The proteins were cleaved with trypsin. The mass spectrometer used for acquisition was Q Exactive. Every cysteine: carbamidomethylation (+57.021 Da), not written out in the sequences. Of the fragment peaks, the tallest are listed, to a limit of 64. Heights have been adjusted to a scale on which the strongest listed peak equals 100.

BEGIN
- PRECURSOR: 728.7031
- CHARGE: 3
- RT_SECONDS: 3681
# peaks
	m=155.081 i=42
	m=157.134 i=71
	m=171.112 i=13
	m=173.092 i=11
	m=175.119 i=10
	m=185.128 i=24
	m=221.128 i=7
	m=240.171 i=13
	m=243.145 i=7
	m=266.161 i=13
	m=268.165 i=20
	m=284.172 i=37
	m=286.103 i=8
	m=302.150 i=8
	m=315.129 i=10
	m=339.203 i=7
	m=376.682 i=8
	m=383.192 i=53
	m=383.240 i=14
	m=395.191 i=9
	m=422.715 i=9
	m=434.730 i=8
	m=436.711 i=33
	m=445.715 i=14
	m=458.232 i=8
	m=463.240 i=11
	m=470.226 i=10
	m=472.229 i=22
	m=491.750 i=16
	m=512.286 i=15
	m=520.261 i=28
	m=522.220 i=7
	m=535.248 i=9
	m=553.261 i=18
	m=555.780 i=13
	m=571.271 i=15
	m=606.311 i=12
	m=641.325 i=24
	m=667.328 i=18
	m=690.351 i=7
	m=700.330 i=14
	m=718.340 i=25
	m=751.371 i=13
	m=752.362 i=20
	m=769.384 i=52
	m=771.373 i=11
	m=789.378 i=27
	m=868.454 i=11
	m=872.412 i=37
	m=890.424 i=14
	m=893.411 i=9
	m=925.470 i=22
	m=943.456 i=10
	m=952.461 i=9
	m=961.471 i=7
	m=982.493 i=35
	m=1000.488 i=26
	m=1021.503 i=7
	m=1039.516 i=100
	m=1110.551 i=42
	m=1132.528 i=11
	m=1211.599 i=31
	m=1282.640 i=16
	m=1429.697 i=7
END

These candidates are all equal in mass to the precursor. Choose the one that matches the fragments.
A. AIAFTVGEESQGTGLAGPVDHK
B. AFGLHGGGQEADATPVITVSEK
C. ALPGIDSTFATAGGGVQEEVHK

C fits best.

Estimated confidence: near certain, 99%
Peak assignments:
ion	m/z
y2+	284.17
y3+	383.24
y4+	512.29
y5+	641.33
y6+	769.38
y7+	868.45
y7++	434.73
y8+	925.47
y8++	463.24
y9+	982.49
y9++	491.75
y10+	1039.52
y10++	520.26
y11+	1110.55
y11++	555.78
y12+	1211.60
y13+	1282.64
y14+	1429.70
y20++	1000.49
y20+++	667.33
b2+	185.13
b4+	339.20
y2-H2O+	266.16
y6-H2O+	751.37
y6-NH3+	752.36
y6-NH3++	376.68
y10-H2O+	1021.50
y19-NH3++	943.46
a2+	157.13
int(PG)	155.08
int(GI)	171.11
int(AT)	173.09
int(LPG)	268.17
int(PGID)	383.19
int(PGIDS)	470.23
int(PGIDST)	571.27